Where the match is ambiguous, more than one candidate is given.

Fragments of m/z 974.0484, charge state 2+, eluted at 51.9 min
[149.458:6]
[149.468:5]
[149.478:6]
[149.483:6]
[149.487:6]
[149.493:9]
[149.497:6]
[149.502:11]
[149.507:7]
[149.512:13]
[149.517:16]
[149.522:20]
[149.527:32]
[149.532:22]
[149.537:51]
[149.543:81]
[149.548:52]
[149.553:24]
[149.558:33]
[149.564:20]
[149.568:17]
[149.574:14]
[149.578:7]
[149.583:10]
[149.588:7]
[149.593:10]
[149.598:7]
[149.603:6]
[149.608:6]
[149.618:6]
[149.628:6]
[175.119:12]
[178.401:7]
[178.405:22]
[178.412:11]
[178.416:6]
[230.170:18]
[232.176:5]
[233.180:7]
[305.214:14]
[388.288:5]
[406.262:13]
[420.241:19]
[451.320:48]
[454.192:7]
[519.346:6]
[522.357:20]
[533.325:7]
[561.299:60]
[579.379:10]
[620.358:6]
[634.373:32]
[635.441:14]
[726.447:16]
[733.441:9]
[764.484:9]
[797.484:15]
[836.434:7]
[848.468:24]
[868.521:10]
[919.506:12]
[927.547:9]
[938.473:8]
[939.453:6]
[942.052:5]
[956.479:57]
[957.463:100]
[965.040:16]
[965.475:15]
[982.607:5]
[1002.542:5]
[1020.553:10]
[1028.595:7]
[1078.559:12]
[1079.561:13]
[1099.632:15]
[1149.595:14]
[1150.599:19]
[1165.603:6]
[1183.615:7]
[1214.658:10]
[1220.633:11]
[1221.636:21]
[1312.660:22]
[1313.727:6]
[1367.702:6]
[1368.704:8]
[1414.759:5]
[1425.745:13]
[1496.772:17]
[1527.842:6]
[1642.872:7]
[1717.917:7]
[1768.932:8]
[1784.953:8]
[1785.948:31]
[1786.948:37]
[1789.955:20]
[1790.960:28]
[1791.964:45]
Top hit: (tmtpro)-TLDVDATYEIAK(tmtpro)
Probability correct: 0.99
Modifications: a TMTpro tag on the N-terminus and a TMTpro tag on K12; Elemental formula: C75[13C]14H145N15[15N]4O28; Monoisotopic mass: 1946.0858 Da; Explained intensity: 21%; Cleavages seen: 11 of 11; From protein: DNA ligase 1 (LIG1, P18858); Protein positions: 726-737; Observed mass: 1946.082 Da; Residues the ladder does not order: none
Peak labels: 451.320 y(1), 634.373 b(3), 848.468 b(5), 1312.660 b(9), 522.357 y(2), 1496.772 b(11), 965.040 precursor-18^2+, 1099.632 y(7), 635.441 y(3), 305.214 whole tag, 1425.745 b(10), 406.262 b(1), 919.506 b(6), 1214.658 y(8), 1020.553 b(7), 764.484 y(4), 733.441 b(4), 927.547 y(5), 1028.595 y(6), 1183.615 b(8), 1165.603 b(8)-18, 1313.727 y(9), 519.346 b(2), 1002.542 b(7)-18

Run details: Sample from Homo sapiens. Conditions of this sample: strain: HCT116; material: cell lysate; extract: soluble fraction after 48-58 °C heat gradient; multiplexed treatments: water control, O-acetyl-ADP-ribose, ADP-ribose, nicotinamide, NAD, AMP (1 mM each). Cleavage enzyme: trypsin. Acquisition: HCD on Orbitrap Fusion Lumos.